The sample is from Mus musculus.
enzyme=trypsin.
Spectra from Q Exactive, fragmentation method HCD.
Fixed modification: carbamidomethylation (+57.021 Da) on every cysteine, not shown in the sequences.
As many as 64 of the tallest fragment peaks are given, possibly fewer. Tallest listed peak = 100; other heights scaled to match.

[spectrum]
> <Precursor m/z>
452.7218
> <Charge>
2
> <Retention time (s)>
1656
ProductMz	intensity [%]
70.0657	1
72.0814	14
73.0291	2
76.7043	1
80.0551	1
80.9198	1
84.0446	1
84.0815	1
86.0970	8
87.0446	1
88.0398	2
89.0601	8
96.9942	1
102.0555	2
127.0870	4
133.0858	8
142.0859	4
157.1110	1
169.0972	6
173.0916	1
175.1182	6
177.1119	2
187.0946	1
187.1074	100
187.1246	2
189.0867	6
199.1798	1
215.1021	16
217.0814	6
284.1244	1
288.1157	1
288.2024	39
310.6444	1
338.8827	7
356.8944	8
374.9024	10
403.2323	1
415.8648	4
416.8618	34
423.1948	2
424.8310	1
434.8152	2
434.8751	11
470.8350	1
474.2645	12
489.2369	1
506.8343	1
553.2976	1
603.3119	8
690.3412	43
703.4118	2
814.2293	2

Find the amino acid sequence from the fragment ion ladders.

The precursor ion at m/z 452.7218 carries charge 2+, so its neutral mass is 903.429 Da.

y series, read from the C-terminus, beginning at water plus a proton (19.018):
y1 175.1182: +156.1004 = R
y2 288.2024: +113.0842 = L/I
y3 403.2323: +115.0299 = D
y4 474.2645: +71.0322 = A
y5 603.3119: +129.0474 = E
y6 690.3412: +87.0293 = S
Between the last y ion and the whole peptide (MH+): 214.10 = a gap that may be D + V (this step gives no order)

What the steps support is [gap 214.10]SEADLR; they leave the rest open. L = Leu or Ile.

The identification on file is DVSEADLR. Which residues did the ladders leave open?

DV weighs 214.095, for the gap of 214.10.
Whole peptide: calculated 903.430 Da, measured 903.429.

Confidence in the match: 0.99
Peak labels:
187.11 a2
690.34 y6
288.20 y2
215.10 b2
72.08 imm(V)
474.26 y4
86.10 imm(L/I)
603.31 y5
175.12 y1
217.08 internal SE
189.09 internal SE-CO
88.04 a1
102.06 imm(E)
403.23 y3
84.04 imm(E-H2O)
288.12 internal SEA
284.12 b3-H2O